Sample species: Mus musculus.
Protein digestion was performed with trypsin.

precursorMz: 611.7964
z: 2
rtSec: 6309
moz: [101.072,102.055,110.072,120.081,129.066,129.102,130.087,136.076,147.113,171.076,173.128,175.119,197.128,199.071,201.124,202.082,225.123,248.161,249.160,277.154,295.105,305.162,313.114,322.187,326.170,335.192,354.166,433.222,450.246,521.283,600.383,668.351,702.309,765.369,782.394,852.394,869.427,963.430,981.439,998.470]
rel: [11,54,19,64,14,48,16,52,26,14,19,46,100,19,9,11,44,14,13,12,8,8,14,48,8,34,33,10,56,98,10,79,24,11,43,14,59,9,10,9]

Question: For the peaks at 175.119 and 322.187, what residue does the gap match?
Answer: The two peaks differ by 147.068; this matches phenylalanine (F), residue mass 147.068.

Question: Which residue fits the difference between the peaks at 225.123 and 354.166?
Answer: The gap comes to 129.043. The residue that fits is glutamate (E), residue mass 129.043.

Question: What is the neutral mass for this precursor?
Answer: A neutral mass of 1221.578 Da follows from (m/z − 1.00728) × 2.

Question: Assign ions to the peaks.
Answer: {"101.072": "imm. Q", "102.055": "imm. E", "120.081": "imm. F", "175.119": "y(1)+", "197.128": "a(2)+", "202.082": "internal-SN", "225.123": "b(2)+", "305.162": "y(2)-NH3+", "322.187": "y(2)+", "326.170": "a(3)+", "354.166": "b(3)+", "433.222": "y(3)-NH3+", "450.246": "y(3)+", "521.283": "y(4)+", "668.351": "y(5)+", "702.309": "b(6)+", "765.369": "y(6)-NH3+", "782.394": "y(6)+", "852.394": "y(7)-NH3+", "869.427": "y(7)+", "981.439": "y(8)-NH3+", "998.470": "y(8)+"}

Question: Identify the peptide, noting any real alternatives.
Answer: (-17.03)-QIESNFAQFR
How sure: 0.99

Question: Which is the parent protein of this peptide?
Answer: Dystrophin (Dmd, P11531), residues 1960 to 1969.

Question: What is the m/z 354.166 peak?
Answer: Peak at m/z 354.166, assigned b(3)+: the first 3 residues (QIE), charge 1+.

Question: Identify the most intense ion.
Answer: The peak at m/z 197.128 is a(2)+: the first 2 residues (QI), charge 1+, minus CO.